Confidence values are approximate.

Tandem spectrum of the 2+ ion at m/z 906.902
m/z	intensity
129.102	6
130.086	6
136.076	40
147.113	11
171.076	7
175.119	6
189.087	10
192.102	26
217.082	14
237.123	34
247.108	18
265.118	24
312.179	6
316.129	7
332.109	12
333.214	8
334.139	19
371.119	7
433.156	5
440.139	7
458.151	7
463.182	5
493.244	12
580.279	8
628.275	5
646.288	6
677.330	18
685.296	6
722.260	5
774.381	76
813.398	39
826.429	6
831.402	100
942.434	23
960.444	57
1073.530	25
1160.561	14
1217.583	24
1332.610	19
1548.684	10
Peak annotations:
y1 +K 147.113
y3 +SV 333.214
y4 +C[Carbamidomethyl] 493.244
y5 +S 580.279
y6 +P 677.330
y7 +P 774.381
y8 +G 831.402
y9 +E 960.444
y10 +I 1073.530
y11 +S 1160.561
y12 +G 1217.583
y13 +D 1332.610
y15 +SE 1548.684
b2 +YT 265.118
y1-H2O 129.102
y1-NH3 130.086
y8-H2O 813.398
y9-H2O 942.434
b2-H2O 247.108
b3-H2O 334.139
b4-H2O 463.182
b7-H2O 722.260
a2 237.123
int(TS-H2O) 171.076
int(TS) 189.087
int(SE) 217.082
int(SED) 332.109
int(TSED) 433.156
int(PPSC[Carbamidomethyl]SV) 628.275
Imm-Y 136.076
Likeliest peptide: YTSEDGSIEGPPSC[Carbamidomethyl]SVK - 0.99
Modifications: carbamidomethylation on C14
Chemical formula: C75H117N19O31S
Intensity explained: 89%
Bond coverage: 13 of 16
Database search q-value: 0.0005
From protein: alpha-1,2-Mannosidase (LOC118277199, A0A9R0DGD9)
Precursor neutral mass: 1811.789 Da
Order not shown by the fragments: Y1-T2, S3-E4, S15-V16

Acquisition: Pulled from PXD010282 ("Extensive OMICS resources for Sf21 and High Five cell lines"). Organisms in this study: Spodoptera frugiperda and Trichoplusia ni. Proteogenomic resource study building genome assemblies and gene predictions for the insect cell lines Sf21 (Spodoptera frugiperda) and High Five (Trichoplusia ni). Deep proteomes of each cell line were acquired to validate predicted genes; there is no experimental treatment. Recorded for this sample: strain: Sf21; material: cells; extract: tryptic peptides, high pH reversed-phase prefractionated; method: MaxQuant Andromeda peak list, HCD FTMS. Proteins were proteolysed with trypsin. The peak lists were processed by MaxQuant, which moves fragments of known charge to their 1+ m/z.